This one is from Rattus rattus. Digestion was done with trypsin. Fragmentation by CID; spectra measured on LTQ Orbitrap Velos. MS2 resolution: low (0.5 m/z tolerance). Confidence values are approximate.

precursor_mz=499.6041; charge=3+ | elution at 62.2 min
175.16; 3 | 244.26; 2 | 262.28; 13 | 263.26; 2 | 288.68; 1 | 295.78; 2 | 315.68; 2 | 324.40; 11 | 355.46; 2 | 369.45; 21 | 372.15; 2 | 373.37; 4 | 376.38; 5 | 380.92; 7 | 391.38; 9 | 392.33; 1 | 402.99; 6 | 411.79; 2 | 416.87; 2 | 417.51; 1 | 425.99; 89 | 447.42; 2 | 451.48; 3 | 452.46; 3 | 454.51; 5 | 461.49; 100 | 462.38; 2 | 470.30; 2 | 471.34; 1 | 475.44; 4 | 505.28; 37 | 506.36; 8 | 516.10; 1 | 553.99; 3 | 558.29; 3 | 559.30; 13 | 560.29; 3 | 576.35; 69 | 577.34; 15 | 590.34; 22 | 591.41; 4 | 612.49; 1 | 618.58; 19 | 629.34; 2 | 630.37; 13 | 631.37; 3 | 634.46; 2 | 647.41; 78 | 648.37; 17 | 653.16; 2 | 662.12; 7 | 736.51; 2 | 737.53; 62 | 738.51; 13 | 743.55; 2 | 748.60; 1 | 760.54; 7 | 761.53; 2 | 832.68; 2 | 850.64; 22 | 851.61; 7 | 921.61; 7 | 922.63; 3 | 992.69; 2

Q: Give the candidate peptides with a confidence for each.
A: [iTRAQ8plex]-AVDFLAANESR, probability 0.99

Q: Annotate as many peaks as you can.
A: 175.16 = y1, 262.28 = y2, 391.38 = y3, 505.28 = y4, 576.35 = y5, 647.41 = y6, 324.40 = y6(2+), 760.54 = y7, 380.92 = y7(2+), 454.51 = y8(2+), 376.38 = b1, 475.44 = b2, 590.34 = b3, 737.53 = b4, 369.45 = b4(2+), 850.64 = b5, 425.99 = b5(2+), 921.61 = b6, 461.49 = b6(2+), 992.69 = b7, 553.99 = b8(2+), 618.58 = b9(2+), 662.12 = b10(2+), 373.37 = y3-H2O, 559.30 = y5-NH3, 629.34 = y6-H2O, 630.37 = y6-NH3, 416.87 = b5-H2O(2+), 392.33 = y3 13C, 506.36 = y4 13C, 560.29 = y5-NH3 13C, 577.34 = y5 13C, 591.41 = b3 13C, 631.37 = y6-NH3 13C, 648.37 = y6 13C, 738.51 = b4 13C, 761.53 = y7 13C, 851.61 = b5 13C, 922.63 = b6 13C

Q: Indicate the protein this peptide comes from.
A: Inner nuclear membrane protein Man1 (Lemd3, A0A8I6GK62, Rattus norvegicus), residues 722 to 732 (not unique: other genes encoding it, 1).